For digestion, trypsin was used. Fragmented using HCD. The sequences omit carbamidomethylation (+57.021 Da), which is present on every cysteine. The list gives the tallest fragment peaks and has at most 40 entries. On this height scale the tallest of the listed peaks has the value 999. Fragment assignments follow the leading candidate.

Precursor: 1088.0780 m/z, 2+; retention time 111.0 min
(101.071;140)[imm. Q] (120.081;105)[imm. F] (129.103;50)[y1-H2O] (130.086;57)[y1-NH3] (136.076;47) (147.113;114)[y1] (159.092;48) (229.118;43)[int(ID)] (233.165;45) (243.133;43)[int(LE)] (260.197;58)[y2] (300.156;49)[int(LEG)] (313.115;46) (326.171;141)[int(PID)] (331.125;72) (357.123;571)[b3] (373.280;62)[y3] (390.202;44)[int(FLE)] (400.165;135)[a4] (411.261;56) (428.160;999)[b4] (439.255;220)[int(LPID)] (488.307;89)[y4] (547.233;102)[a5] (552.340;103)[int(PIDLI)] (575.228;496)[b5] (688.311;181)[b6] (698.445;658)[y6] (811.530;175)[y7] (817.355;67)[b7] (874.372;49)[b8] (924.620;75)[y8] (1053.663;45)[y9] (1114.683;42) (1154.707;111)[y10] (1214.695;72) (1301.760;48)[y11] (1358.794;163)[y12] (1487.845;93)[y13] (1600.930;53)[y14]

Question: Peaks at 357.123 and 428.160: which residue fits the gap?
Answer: Between the peaks lies a gap of 71.037, matching alanine (A), for which the residue mass is 71.037.

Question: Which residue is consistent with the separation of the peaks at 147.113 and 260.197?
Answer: Subtraction gives 113.084, which matches the residue mass of leucine or isoleucine (L/I) (113.084).

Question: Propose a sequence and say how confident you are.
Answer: [-17.0265]-QMNAFLEGFTELLPIDLIK
ID confidence: high

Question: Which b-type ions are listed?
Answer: b3, b4, b5, b6, b7 and b8.

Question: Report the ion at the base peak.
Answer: m/z 428.160 represents b4, namely the first 4 residues (QMNA), charge 1+.

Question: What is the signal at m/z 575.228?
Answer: Peak m/z 575.228 -> b5: the first 5 residues (QMNAF), charge 1+.

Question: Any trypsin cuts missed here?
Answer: Missed cleavages: none.